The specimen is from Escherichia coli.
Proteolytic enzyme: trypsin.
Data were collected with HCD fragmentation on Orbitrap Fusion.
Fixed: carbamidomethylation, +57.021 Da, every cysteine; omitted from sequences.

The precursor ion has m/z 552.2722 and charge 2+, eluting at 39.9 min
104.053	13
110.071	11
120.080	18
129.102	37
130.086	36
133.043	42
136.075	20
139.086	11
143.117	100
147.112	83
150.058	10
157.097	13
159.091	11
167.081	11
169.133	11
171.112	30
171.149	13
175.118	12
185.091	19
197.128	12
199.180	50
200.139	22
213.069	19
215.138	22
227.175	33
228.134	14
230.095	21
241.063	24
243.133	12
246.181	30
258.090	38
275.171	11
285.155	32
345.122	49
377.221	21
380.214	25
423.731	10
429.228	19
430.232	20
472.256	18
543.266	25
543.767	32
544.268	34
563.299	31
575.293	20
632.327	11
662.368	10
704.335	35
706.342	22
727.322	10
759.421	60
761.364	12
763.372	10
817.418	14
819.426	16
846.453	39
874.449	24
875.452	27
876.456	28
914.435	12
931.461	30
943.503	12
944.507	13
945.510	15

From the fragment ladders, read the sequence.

The 2+ precursor at m/z 552.2722 corresponds to a neutral mass of 1102.530 Da.

The y series goes from the C-terminus, and its starting value is water plus a proton (19.018):
y1 147.112: +128.094 = K
y2 246.181: +99.069 = V
y3 377.221: +131.040 = M
y4 563.299: +186.078 = W
y5 662.368: +99.069 = V
y6 759.421: +97.053 = P
y7 846.453: +87.032 = S
y8 943.503: +97.050 = P
Last y -> MH+ (whole peptide): 160.03 = C(+57.02)

In the b series, reading runs from the N-terminus and begins at a proton (1.007):
b2 258.090: +257.083 = tentatively C(+57.02) + P, or E + Q, order unknown
b3 345.122: +87.032 = S
b 727.322: +382.200 = unidentified residues
Final b -> MH+ less water: 358.20 = unidentified residues

Peptide: CPSPVWMVK | calculated mass: 1102.530 Da.

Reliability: high
Assignments: 104.053: imm. M, 129.102: y1-H2O, 130.086: y1-NH3, 133.043: a1, 147.112: y1, 159.091: imm. W, 230.095: a2, 246.181: y2, 258.090: b2, 345.122: b3, 377.221: y3, 380.214: y6(2+), 423.731: y7(2+), 472.256: y8(2+), 543.266: parent-H2O(2+), 543.767: parent-H2O(2+) M+1, 544.268: parent-H2O(2+) M+2, 563.299: y4, 662.368: y5, 727.322: b6, 759.421: y6, 846.453: y7, 943.503: y8, 944.507: y8 M+1, 945.510: y8 M+2